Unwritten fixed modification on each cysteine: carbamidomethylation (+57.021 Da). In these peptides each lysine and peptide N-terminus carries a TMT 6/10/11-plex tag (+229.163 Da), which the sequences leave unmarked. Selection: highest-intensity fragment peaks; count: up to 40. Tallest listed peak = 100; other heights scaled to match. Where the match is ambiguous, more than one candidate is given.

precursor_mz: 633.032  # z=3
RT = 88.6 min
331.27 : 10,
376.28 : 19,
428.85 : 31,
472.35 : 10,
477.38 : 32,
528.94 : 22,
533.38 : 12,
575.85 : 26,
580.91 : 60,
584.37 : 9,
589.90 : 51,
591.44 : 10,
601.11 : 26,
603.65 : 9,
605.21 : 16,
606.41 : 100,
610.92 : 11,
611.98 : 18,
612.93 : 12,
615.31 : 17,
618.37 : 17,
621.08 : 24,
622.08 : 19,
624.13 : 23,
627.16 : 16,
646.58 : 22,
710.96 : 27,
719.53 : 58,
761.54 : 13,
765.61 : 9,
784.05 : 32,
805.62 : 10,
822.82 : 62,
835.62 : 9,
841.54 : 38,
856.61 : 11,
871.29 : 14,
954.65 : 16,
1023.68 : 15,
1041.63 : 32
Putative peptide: TPGVAADLSHIETK
Confidence in the match: confident, 99%
Share of listed intensity explained: 62% | Protein: Malate dehydrogenase, mitochondrial (MDH2, P40926) | Position in protein: 61-74 | Organism: Homo sapiens
Ions assigned:
y3	606.41
b10-H2O^2	580.91
y4	719.53
b10^2	589.90
b7	841.54
b9	1041.63
y13^2	784.05
y2	477.38
y5^2	428.85
b12^2	710.96
b11^2	646.58
y7^2	528.94
y1	376.28
prec-H2O^3	627.16
b8	954.65
b13^2	761.54
y5	856.61
b1	331.27
b4	584.37

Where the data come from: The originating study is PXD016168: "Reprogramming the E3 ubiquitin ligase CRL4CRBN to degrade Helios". The biological source of the sample is Homo sapiens. Sample details: run type: fraction series; strain: Jurkat; material: cells; health: T-cell acute lymphoblastic leukemia cell line; time: 4 hours; tmt channels: vehicle (DMSO) x3, ALV1 1 µM, ALV2 1 µM; fraction: 18. Proteins were digested with trypsin. The mass spectrometer used was Orbitrap Fusion Lumos, with CID as the fragmentation method. Low-resolution MS/MS; allow 0.5 m/z on fragment masses.